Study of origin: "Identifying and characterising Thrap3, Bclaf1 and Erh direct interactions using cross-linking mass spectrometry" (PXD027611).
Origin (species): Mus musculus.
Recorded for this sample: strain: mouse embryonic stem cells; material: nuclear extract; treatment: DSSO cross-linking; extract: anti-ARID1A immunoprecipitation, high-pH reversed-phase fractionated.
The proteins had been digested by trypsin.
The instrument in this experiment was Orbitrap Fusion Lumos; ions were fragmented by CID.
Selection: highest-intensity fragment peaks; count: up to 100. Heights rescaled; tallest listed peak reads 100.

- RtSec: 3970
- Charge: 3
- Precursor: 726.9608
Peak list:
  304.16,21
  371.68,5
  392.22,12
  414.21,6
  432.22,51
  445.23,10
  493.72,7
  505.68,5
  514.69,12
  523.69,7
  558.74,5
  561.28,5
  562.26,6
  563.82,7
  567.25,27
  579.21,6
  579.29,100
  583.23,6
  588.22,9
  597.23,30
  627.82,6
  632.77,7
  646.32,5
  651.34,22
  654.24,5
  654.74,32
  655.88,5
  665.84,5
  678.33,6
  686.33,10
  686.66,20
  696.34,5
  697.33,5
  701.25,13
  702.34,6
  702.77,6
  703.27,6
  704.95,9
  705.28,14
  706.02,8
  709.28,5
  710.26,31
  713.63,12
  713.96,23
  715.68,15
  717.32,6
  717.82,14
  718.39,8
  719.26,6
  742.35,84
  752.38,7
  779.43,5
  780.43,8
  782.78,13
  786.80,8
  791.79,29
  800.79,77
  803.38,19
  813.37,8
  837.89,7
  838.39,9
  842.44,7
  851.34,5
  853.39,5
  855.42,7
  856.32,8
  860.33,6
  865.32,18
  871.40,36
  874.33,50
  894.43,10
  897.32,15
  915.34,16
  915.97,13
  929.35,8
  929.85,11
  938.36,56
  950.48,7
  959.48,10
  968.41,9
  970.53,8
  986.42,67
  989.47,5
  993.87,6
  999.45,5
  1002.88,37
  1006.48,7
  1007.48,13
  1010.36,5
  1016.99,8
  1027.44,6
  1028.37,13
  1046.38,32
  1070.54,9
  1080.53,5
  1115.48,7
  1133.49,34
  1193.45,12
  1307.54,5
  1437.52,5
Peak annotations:
y2: 304.16
y3: 432.22
y4: 579.29
y5: 742.35
y5++: 371.68
y6: 871.40
y7: 986.42
y7++: 493.72
y8: 1133.49
y8++: 567.25
y9++: 632.77
b5: 654.24
b8: 915.34
b9: 1046.38
b9++: 523.69
b10: 1193.45
b10++: 597.23
b11++: 654.74
b12: 1437.52
b12++: 719.26
b13++: 800.79
b14++: 874.33
b15++: 938.36
b16++: 1002.88
y3-H2O: 414.21
y4-H2O: 561.28
y4-NH3: 562.26
y6-H2O: 853.39
y7-H2O: 968.41
y8-H2O: 1115.48
b8-H2O: 897.32
b9-H2O: 1028.37
b9-H2O++: 514.69
b10-H2O++: 588.22
b12-H2O++: 710.26
b13-H2O++: 791.79
b14-H2O++: 865.32
b15-H2O++: 929.35
b15-NH3++: 929.85
b16-H2O++: 993.87
Top candidate: EHEEESSSMFDEYFQER (confidence 99%)
Mods: none | Chemical formula: C92H127N23O37S | Calculated mass: 2177.8484 Da | Matched intensity: 66% | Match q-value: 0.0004 | Observed mass: 2177.861 Da | Stretches of unproven order: E1-E5